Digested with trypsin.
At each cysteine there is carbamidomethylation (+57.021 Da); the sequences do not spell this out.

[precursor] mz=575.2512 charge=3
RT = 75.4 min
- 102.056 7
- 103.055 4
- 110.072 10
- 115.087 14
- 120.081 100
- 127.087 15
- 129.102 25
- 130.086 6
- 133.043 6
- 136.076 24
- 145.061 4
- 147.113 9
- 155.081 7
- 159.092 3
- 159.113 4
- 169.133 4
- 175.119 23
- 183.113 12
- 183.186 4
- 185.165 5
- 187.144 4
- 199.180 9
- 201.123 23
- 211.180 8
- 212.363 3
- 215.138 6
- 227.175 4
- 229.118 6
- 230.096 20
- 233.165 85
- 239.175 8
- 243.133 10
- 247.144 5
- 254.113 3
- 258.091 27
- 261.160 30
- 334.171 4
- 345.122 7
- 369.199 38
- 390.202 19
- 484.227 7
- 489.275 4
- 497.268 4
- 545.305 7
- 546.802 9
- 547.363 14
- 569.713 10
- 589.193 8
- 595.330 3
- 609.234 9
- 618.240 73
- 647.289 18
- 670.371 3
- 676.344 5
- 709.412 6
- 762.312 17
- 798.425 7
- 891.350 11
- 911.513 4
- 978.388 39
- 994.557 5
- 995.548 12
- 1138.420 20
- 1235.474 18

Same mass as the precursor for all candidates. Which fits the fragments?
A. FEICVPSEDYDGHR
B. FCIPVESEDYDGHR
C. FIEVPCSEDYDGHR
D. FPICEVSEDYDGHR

C = FIEVPCSEDYDGHR. How many b and y ions match? 8 for A, 7 for B, 14 for C and 7 for D.

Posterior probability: 99%
Ion assignments:
175.12  y1
369.20  y3
484.23  y4
647.29  y5
762.31  y6
891.35  y7
978.39  y8
1138.42  y9
569.71  y9(2+)
1235.47  y10
618.24  y10(2+)
261.16  b2
390.20  b3
489.28  b4
609.23  y10-18(2+)
233.17  a2
201.12  EV-28 internal
215.14  IE-28 internal
229.12  EV internal
230.10  PC-28 internal
243.13  IE internal
258.09  PC internal
345.12  PCS internal
589.19  PCSED internal
102.06  E immonium
110.07  H immonium
120.08  F immonium
133.04  C(cam) immonium
136.08  Y immonium